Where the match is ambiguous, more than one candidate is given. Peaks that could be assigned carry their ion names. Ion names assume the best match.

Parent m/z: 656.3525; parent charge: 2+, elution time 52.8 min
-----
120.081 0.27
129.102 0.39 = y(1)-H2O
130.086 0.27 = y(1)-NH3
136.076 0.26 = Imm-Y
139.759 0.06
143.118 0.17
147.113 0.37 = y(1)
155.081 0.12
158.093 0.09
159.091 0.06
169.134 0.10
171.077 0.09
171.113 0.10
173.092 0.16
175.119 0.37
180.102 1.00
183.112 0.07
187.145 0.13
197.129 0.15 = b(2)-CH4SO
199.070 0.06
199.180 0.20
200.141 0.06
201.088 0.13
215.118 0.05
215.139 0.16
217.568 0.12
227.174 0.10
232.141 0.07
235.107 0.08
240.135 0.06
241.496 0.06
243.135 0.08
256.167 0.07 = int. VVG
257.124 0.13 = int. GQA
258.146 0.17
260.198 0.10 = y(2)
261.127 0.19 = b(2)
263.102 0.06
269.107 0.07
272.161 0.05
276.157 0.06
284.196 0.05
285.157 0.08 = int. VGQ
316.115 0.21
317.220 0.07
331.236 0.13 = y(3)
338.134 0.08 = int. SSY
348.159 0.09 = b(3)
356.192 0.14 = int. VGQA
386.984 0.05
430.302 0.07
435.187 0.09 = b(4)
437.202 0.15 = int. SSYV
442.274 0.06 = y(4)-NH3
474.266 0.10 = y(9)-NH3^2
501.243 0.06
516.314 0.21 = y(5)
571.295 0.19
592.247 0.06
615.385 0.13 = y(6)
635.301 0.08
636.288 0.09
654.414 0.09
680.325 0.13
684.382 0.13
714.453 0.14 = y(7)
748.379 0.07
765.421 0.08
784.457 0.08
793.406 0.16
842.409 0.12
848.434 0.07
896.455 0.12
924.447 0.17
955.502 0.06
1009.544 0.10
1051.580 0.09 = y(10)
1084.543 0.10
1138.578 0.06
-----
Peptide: IM[Oxidation]SSYVVGQAIK 99%
Modifications: oxidation on M2
Theoretical neutral mass: 1310.6904 Da
Matched intensity: 33%
Cleavages seen: 9 of 11
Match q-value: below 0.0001
Source protein: serine-type D-Ala-D-Ala carboxypeptidase (dacC, B4ET08)
Protein positions: 70-81
Protein's organism: Proteus mirabilis
Neutral mass: 1310.690 Da

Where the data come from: The study's record names Candida albicans and Proteus mirabilis HI4320. Proteins were proteolysed with trypsin. The instrument was Q Exactive HF.